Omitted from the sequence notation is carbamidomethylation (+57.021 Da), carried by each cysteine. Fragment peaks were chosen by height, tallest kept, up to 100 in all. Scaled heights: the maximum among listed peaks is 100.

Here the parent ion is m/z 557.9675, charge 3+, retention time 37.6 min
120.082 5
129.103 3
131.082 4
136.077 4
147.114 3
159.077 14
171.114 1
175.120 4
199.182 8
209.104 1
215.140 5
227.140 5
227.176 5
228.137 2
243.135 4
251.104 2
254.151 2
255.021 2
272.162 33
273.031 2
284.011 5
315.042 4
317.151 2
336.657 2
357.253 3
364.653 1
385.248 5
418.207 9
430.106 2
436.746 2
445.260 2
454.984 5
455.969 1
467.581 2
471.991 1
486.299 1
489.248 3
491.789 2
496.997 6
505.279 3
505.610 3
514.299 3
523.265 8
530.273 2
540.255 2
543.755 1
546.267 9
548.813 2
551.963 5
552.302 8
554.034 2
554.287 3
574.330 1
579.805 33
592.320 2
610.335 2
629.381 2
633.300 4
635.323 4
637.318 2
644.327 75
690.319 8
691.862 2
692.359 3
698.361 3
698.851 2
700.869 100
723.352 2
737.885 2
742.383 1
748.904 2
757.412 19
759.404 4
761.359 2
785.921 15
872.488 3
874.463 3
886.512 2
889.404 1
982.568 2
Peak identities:
| m/z | ion |
|---|---|
| 700.869 | y15^2 |
| 644.327 | y14^2 |
| 579.805 | y13^2 |
| 272.162 | b3 |
| 757.412 | y16^2 |
| 785.921 | y17^2 |
| 159.077 | b2 |
| 418.207 | y4 |
| 546.267 | y6 |
| 690.319 | y8 |
| 552.302 | prec-H2O^3 13C |
| 523.265 | y12^2 |
| 199.182 | int LL-CO |
| 215.140 | int LE-CO |
| 227.176 | int LL |
| 551.963 | prec-H2O^3 |
| 385.248 | b4 |
| 635.323 | y14-H2O^2 |
| 243.135 | int LE |
| 131.082 | a2 |
| 175.120 | y1 |
| 633.300 | y7 |
| 505.610 | y16^3 13C |
| 357.253 | a4 |
| 505.279 | y16^3 |
| 489.248 | y5 |
| 692.359 | y15-NH3^2 |
| 592.320 | b13^2 |
| 317.151 | y7^2 |
| 982.568 | b10 |
| 761.359 | y9 |
| 691.862 | y15-H2O^2 |
| 491.789 | b10^2 |
| 254.151 | b3-H2O |
| 336.657 | y8-H2O^2 |
| 748.904 | y16-NH3^2 |
| 467.581 | y15^3 |
| 171.114 | int GL |
Peptide call: TGLLELRAGAGSGAGGER [very strong, 99%]
Mods: none
Formula: C68H118N24O25
Calculated mass: 1670.8700 Da
Error: +6.4 ppm
Bonds covered: 13 of 17
Source protein: Alpha-1-syntrophin (SNTA1, Q13424)
Position in protein: 10-27
Order not fixed by the main ion series: R7-G9, G15-E17

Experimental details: The sample was prepared from Homo sapiens. Proteins were proteolysed with trypsin. Acquired with HCD fragmentation.